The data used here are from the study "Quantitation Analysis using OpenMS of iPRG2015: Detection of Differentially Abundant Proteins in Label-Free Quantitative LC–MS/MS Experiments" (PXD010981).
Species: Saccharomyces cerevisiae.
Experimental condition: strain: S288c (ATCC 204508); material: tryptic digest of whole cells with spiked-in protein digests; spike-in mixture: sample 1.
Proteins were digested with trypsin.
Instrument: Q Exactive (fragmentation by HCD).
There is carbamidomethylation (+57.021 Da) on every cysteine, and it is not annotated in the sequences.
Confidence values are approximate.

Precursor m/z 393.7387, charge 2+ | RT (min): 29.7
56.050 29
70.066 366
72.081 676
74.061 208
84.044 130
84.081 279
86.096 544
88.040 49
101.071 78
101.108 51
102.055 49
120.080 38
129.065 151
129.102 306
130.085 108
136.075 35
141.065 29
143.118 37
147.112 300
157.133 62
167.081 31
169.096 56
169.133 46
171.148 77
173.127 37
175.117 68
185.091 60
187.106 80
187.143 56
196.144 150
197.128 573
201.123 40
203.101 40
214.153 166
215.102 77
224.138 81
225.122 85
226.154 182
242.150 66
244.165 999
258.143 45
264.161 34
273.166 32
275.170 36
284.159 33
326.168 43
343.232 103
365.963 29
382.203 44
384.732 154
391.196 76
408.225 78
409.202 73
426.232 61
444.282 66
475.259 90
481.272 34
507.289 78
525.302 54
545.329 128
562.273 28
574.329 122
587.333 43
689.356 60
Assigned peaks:
147.112,y(1)
244.165,y(2)
343.232,y(3)
444.282,y(4)
545.329,y(5)
273.166,y(5)^2+
242.150,b(2)
129.102,y(1)-H2O
130.085,y(1)-NH3
226.154,y(2)-H2O
264.161,y(5)-H2O^2+
224.138,b(2)-H2O
225.122,b(2)-NH3
326.168,b(3)-NH3
426.232,b(4)-H2O
525.302,b(5)-H2O
101.071,a(1)
214.153,a(2)
384.732,precursor-H2O^2+
169.133,internal VP-CO
173.127,internal TV-CO
185.091,internal TT-H2O
197.128,internal VP
201.123,internal TV
203.101,internal TT
70.066,P immonium
72.081,V immonium
74.061,T immonium
84.044,Q-NH3 immonium
84.081,K-NH3 immonium
86.096,L/I immonium
101.108,K immonium
Putative IDs: {"QITTVPK": "confident, 99%"}
Chemical formula: C35H63N9O11 | Calculated mass: 785.4647 Da | Share of listed intensity explained: 76% | Backbone bonds with an ion: 5 of 6 | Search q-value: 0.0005 | Protein match: ATP-dependent RNA helicase ROK1 (ROK1, P45818) | Position in protein: 527-533